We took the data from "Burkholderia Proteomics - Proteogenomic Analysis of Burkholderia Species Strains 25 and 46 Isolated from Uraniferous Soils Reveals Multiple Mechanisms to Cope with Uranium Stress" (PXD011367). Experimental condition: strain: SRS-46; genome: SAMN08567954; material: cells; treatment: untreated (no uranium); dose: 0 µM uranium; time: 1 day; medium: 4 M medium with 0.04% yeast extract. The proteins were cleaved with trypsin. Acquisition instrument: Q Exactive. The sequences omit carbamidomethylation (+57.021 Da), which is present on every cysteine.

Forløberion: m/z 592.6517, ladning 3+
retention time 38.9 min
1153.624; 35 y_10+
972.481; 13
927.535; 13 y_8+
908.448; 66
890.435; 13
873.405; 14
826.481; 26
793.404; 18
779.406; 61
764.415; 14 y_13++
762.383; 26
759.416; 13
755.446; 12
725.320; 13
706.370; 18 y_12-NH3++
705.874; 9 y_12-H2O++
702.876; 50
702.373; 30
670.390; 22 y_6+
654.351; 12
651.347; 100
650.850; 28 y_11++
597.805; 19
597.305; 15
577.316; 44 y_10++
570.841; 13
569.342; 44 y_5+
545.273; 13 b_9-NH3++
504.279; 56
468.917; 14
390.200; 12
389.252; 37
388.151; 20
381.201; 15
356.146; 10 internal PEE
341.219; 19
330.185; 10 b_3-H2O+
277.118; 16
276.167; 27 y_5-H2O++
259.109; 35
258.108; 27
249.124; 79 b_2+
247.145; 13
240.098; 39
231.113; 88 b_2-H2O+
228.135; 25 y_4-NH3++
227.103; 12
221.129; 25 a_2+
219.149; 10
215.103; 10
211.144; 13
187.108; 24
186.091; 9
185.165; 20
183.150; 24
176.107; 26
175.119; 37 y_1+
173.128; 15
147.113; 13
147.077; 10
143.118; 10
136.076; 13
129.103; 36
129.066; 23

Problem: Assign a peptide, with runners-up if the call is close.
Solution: FTVQFPEEKTPISPR - 99%

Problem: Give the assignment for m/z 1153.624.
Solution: That peak, m/z 1153.624, is y_10+: the last 10 residues (PEEKTPISPR), charge 1+.

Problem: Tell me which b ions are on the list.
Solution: b2.

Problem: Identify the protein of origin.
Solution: NADH-quinone oxidoreductase subunit I (nuoI, A0A104K4R4, Burkholderia ubonensis), residues 32 to 46; number of other genes with the same peptide: 1.

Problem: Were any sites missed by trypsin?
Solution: Yes; the enzyme missed 1, after K9.